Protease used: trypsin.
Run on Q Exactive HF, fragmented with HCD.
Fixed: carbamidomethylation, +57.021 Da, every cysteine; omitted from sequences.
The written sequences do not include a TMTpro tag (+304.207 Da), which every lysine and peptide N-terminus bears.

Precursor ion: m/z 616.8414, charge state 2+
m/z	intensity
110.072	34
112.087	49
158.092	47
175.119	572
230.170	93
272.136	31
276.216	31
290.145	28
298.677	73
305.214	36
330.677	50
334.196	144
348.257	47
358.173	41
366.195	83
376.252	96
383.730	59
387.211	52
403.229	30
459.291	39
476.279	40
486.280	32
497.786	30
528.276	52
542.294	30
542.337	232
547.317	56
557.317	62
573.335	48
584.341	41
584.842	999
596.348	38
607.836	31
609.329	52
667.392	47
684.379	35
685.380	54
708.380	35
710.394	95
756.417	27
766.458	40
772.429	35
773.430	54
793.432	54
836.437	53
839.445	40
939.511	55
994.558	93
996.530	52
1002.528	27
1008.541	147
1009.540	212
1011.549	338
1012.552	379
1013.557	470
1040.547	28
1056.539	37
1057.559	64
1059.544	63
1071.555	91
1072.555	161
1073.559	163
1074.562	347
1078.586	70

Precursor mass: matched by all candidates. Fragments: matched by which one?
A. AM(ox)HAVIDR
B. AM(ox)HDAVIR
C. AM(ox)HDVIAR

Option: A; peptide: AM(ox)HAVIDR. Ion matches (b and y): 7 for A, 4 for B and 4 for C.

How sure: 99%
Ion assignments: 175.119 y1 +R; 290.145 y2 +D; 403.229 y3 +I; 573.335 y5 +AV; 710.394 y6 +H; 376.252 b1 +A; 366.195 b4++ +M(ox)HA; 158.092 y1-NH3; 272.136 y2-H2O; 793.432 y7-CH4SO; 459.291 b2-CH4SO; 596.348 b3-CH4SO; 766.458 b5-CH4SO; 994.558 b7-CH4SO; 1040.547 b7-H2O; 348.257 a1; 584.842 prec-CH4SO++; 607.836 prec-H2O++; 110.072 imm. H; 112.087 imm. R-NH3; 305.214 cleaved tag